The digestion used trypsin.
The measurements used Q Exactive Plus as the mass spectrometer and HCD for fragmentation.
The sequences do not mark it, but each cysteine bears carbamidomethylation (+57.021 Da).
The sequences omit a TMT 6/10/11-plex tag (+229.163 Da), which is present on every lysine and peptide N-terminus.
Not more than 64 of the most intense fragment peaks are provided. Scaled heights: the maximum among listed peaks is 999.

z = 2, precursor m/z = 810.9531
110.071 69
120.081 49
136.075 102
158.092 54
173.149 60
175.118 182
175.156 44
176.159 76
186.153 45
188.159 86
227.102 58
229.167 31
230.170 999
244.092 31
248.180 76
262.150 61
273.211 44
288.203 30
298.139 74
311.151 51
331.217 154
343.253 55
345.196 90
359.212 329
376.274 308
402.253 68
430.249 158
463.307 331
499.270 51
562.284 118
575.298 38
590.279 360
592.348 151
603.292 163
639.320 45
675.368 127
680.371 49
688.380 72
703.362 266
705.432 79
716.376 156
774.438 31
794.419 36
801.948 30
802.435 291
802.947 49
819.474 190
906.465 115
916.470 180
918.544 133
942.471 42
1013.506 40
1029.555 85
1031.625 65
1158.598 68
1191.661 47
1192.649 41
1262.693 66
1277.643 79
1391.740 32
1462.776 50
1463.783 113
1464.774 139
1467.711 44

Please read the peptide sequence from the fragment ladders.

The uncharged mass of the precursor at m/z 810.9531 (2+) is 1619.892 Da.

y series (read from the C-terminus; start 19.018, water plus a proton):
y1 376.274: +357.256 = K(+229.16)
y2 463.307: +87.033 = S
y3 592.348: +129.041 = E
y4 705.432: +113.084 = L/I
y5 819.474: +114.042 = N
y6 918.544: +99.070 = V
y7 1031.625: +113.081 = L/I
y8 1191.661: +160.036 = C(+57.02)
y9 1262.693: +71.032 = A
Step from the final y ion to the whole peptide (MH+): 358.21 = E with the terminal +229.16

b-ion ladder, read starting at the N-terminus, from a single proton (1.007):
b1 359.212: +358.205 = E with the terminal +229.16
b2 430.249: +71.037 = A
b3 590.279: +160.030 = C(+57.02)
b4 703.362: +113.083 = L/I
b5 802.435: +99.073 = V
b6 916.470: +114.035 = N
b7 1029.555: +113.085 = L/I
b8 1158.598: +129.043 = E
From: last b ion; to: whole peptide (MH+ - H2O); difference: 444.29 = perhaps K(+229.16) + S (order unknown)

We match the spectrum to EACIVNLESK, calculated mass 1619.896 Da. Note that the steps do not separate L from I.

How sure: 0.99
Peak identities: 230.170 = tag ion, 331.217 = a1, 359.212 = b1, 376.274 = y1, 402.253 = a2, 430.249 = b2, 463.307 = y2, 562.284 = a3, 590.279 = b3, 592.348 = y3, 675.368 = a4, 703.362 = b4, 705.432 = y4, 774.438 = a5, 801.948 = prec-H2O++, 802.435 = b5, 819.474 = y5, 916.470 = b6, 918.544 = y6, 1029.555 = b7, 1031.625 = y7, 1158.598 = b8, 1191.661 = y8, 1262.693 = y9